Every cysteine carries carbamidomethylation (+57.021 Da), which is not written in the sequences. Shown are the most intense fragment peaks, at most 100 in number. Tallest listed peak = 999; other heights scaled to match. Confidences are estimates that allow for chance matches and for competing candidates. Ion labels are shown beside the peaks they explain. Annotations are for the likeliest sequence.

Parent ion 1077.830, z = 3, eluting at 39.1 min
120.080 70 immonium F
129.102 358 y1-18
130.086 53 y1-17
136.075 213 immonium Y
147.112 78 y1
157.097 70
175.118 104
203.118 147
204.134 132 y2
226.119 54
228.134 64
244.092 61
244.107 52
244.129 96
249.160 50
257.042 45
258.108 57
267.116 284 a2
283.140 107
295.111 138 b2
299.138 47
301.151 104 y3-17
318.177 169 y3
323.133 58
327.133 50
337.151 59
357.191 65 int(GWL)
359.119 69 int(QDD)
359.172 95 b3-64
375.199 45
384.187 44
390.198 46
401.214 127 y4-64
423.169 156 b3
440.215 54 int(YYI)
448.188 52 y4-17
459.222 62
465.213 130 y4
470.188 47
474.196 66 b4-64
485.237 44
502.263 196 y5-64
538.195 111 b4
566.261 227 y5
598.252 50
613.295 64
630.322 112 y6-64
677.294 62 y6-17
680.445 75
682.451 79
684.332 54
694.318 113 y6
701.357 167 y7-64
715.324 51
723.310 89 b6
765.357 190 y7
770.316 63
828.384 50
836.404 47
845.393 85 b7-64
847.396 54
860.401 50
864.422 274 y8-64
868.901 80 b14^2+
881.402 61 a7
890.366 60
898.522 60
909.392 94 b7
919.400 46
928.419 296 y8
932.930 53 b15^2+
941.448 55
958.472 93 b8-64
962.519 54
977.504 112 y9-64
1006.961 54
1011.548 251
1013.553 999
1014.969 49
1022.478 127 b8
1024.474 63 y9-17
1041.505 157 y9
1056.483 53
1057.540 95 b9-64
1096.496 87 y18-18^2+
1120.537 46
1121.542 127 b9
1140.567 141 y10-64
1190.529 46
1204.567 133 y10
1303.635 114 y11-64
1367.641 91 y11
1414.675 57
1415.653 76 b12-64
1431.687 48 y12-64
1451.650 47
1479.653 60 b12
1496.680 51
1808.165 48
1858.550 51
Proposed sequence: M(+15.99)FQDKGWLVQDDKEQYYIYAQTM(+15.99)NGK, 99%
PTMs: oxidation on M1 and oxidation on M23 | Elemental formula: C144H211N35O46S2 | Intensity explained: 60% | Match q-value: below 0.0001 | Order taken from the database: M1-F2, K5-G6, Q10-D12, K13-E14

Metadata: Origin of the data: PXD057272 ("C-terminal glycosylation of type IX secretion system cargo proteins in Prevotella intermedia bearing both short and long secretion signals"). In terms of species, the sample is from Prevotella intermedia ATCC 25611 = DSM 20706. Conditions of this sample: strain: ATCC 25611; medium: brain-heart infusion and tryptic soy broth with hemin, vitamin K and cysteine; time: 24 h growth. Digestion was done with trypsin. Measured on Orbitrap Fusion Lumos.